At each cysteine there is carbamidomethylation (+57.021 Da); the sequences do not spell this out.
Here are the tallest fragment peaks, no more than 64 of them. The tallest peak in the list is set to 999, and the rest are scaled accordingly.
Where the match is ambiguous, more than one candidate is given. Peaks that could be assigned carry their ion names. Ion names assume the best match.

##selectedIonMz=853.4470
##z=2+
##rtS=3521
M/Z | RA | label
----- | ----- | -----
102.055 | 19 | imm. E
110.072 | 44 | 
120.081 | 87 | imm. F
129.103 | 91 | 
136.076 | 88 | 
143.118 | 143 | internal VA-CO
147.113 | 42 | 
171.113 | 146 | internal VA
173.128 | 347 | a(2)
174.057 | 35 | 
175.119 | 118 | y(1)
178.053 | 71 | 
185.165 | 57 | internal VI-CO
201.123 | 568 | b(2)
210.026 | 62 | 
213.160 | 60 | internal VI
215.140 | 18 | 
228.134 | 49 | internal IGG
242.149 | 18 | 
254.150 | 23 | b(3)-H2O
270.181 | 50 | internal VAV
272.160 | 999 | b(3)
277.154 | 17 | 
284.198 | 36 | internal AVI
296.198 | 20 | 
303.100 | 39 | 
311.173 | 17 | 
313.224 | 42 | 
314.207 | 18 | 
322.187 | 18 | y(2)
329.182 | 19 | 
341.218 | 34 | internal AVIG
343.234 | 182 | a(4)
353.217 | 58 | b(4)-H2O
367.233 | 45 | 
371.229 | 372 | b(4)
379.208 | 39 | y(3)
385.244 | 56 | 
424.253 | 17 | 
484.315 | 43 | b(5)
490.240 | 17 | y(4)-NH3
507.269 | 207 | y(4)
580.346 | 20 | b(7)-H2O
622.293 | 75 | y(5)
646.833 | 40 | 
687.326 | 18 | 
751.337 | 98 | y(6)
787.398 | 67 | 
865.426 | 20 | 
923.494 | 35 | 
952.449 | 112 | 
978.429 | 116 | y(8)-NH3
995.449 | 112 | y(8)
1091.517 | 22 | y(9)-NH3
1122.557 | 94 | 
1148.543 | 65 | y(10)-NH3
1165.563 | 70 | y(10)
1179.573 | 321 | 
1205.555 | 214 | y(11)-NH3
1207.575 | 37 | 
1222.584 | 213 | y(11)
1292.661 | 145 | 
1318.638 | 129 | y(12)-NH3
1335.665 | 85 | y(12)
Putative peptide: TVAVIGGISR[+0.9840]EDQGFR
Chance of being right: 0.90
Other contenders: TVAVIGGISREDQ[+0.9840]GFR, 0.05
PTMs: citrullination on R10
Formula: C73H120N22O25
Calculated mass: 1704.8795 Da
Bonds covered: 12 of 15
Protein match: Probable ATP-dependent RNA helicase DDX23 (DDX23, Q9BUQ8)
Taxon: Homo sapiens
Precursor neutral mass: 1704.879 Da

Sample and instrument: Derived from Homo sapiens. Sample conditions: material: colon tissue; method: LC-MS/MS, Q Exactive HF. enzyme=trypsin. Which fragmentation method? HCD.